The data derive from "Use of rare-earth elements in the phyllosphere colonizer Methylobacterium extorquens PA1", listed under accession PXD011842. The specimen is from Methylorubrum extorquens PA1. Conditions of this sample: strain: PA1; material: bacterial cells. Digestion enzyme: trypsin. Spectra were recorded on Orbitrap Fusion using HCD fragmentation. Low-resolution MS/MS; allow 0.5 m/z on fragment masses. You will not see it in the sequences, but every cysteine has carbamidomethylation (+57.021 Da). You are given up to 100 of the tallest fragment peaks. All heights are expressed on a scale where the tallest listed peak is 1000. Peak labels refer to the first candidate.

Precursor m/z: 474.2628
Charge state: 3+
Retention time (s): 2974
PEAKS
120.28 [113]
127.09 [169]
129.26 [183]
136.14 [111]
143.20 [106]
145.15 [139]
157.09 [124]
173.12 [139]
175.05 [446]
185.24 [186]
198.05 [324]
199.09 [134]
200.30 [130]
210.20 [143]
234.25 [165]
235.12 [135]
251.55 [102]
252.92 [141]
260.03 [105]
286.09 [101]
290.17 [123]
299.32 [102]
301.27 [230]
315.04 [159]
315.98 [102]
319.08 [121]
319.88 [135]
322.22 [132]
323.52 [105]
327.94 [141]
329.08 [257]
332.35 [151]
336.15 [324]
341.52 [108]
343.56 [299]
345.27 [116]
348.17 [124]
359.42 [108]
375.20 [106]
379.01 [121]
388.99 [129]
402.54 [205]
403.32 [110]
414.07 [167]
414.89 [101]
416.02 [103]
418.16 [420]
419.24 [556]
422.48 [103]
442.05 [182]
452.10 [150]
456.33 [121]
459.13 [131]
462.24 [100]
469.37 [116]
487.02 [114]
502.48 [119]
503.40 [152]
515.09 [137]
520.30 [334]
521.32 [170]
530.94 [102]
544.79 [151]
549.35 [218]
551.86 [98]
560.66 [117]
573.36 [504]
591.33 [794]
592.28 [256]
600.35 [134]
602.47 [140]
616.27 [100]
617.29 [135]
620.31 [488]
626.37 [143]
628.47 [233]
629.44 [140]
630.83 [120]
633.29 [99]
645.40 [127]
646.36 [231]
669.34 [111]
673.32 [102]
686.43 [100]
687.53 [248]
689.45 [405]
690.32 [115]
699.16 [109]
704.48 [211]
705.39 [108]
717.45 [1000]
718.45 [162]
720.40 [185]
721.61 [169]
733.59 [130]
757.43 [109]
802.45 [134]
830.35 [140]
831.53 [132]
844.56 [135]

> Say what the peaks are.
175.05 [y1 +R]; 322.22 [y2 +F]; 419.24 [y3 +P]; 520.30 [y4 +T]; 591.33 [y5 +A]; 704.48 [y6 +L]; 646.36 [b6]; 717.45 [b7 +A]; 359.42 [b7++]; 157.09 [y1-H2O]; 573.36 [y5-H2O]; 592.28 [y5 isotope]; 705.39 [y6 isotope]; 718.45 [b7 isotope]

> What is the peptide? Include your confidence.
LRGSMTALATPFR, 99%

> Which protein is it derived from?
4-hydroxy-tetrahydrodipicolinate synthase (dapA, A0AAX3WB87), residues 8 to 20.